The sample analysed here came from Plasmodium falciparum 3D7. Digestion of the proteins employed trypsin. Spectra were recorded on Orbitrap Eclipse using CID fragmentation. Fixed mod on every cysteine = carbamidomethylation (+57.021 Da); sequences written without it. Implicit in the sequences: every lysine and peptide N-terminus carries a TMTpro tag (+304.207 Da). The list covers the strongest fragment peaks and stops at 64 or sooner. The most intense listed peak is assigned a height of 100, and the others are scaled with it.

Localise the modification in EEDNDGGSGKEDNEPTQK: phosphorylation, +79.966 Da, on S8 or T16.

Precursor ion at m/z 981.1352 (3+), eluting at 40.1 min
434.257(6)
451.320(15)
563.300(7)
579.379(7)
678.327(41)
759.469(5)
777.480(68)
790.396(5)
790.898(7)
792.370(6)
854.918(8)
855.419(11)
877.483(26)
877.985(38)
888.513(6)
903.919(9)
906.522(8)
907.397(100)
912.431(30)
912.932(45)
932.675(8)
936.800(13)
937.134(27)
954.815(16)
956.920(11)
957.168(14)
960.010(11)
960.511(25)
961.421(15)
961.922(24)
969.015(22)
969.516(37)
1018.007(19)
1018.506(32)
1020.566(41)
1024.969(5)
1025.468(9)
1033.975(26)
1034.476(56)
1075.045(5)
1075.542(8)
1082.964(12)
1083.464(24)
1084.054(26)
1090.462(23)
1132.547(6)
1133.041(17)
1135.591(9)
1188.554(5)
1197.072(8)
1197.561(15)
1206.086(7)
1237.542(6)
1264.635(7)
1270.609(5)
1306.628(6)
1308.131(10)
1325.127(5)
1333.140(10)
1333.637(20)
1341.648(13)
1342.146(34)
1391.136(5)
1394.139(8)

On the basis of y4 at 777.480, y10^2 at 877.483 and y6 at 1020.566, the site that fits is S8, not T16. The modification is located at S8, i.e. EEDNDGGS(+79.97)GKEDNEPTQK.

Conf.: confident
Assigned peaks: 434.26 [b1]; 451.32 [y1]; 563.30 [b2]; 579.38 [y2]; 678.33 [b3]; 759.47 [y4-18]; 777.48 [y4]; 790.40 [b10-98^2]; 790.90 [b10-98^2 13C]; 792.37 [b4]; 854.92 [b11-98^2]; 855.42 [b11-98^2 13C]; 877.48 [y10^2]; 877.99 [y10^2 13C]; 888.51 [y5-18]; 906.52 [y5]; 907.40 [b5]; 912.43 [b12-98^2]; 912.93 [b12-98^2 13C]; 961.42 [b12^2]; 961.92 [b12^2 13C]; 969.02 [y13-98^2]; 969.52 [y13-98^2 13C]; 1018.01 [y13^2]; 1018.51 [y13^2 13C]; 1020.57 [y6]; 1033.98 [b14-98^2]; 1034.48 [b14-98^2 13C]; 1082.96 [b14^2]; 1083.46 [b14^2 13C]; 1090.46 [b8-98]; 1132.55 [y15^2]; 1135.59 [y7]; 1264.64 [y8]